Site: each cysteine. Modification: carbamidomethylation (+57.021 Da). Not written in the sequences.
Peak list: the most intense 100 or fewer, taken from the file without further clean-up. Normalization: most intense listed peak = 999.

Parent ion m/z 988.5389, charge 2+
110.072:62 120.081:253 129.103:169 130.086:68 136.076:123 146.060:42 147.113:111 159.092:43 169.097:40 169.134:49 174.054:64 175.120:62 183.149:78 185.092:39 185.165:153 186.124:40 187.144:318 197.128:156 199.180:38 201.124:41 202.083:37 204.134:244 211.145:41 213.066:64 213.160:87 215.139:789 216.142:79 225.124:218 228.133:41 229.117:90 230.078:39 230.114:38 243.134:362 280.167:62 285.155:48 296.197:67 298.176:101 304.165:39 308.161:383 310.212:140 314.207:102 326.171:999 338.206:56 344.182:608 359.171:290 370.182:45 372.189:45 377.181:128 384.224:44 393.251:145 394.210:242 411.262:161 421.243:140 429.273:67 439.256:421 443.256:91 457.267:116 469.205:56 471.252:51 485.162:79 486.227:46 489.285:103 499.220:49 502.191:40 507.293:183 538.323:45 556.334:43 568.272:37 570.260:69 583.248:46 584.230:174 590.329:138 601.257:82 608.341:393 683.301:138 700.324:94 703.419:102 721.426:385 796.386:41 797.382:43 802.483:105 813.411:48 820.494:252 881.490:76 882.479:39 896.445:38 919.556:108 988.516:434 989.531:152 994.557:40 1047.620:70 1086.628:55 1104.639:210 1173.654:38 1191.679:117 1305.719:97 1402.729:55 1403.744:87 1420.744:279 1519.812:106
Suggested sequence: ELTLVDNSGGAVVLTLW[Trp->Kynurenin]GK
Confidence in the match: 90%
Calculated monoisotopic mass: 1975.0626 Da; Explained intensity: 62%; Cleavages seen: 16 of 18; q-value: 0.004; From protein: Replication protein A subunit (SFRICE_006183, A0A2H1WY01); Location: 329-347; Species: Spodoptera frugiperda; Observed mass: 1975.063 Da; Residues the ladder does not order: E1-L2, G10-A11
Peak labels:
326.17 b3-H2O
215.14 a2
344.18 b3
439.26 b4-H2O
608.34 y5
721.43 y6
243.13 b2
1420.74 y14
820.49 y7
204.13 y2
394.21 y3
225.12 b2-H2O
1104.64 y11
507.29 y4
129.10 y1-H2O
185.17 internal-LV-CO
590.33 y5-H2O
377.18 y3-NH3
1191.68 y12
457.27 b4
147.11 y1
919.56 y8
1519.81 y15
802.48 y7-H2O
489.29 y4-H2O
314.21 internal-TLV
703.42 y6-H2O
1305.72 y13
1403.74 y14-H2O 13C
213.16 internal-LV
216.14 a2 13C
1047.62 y10
130.09 y1-NH3
429.27 a4
296.20 internal-TLV-H2O
1086.63 y11-H2O
1402.73 y14-H2O
285.16 internal-GGAV
538.32 b5-H2O
556.33 b5
159.09 immonium W
228.13 internal-GAV
186.12 y2-H2O
304.17 internal-LW[Trp->Kynurenin]
230.08 internal-DN
1173.65 y12-H2O
202.08 internal-NS

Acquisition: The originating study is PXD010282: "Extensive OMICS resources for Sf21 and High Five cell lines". Species listed for the study: Spodoptera frugiperda and Trichoplusia ni. Recorded for this sample: strain: Sf21; material: cells; extract: tryptic peptides, high pH reversed-phase prefractionated; method: MaxQuant Andromeda peak list, HCD FTMS. The protein sample was treated with trypsin for digestion. Fragments with a clear isotope pattern were recalculated as singly charged ions.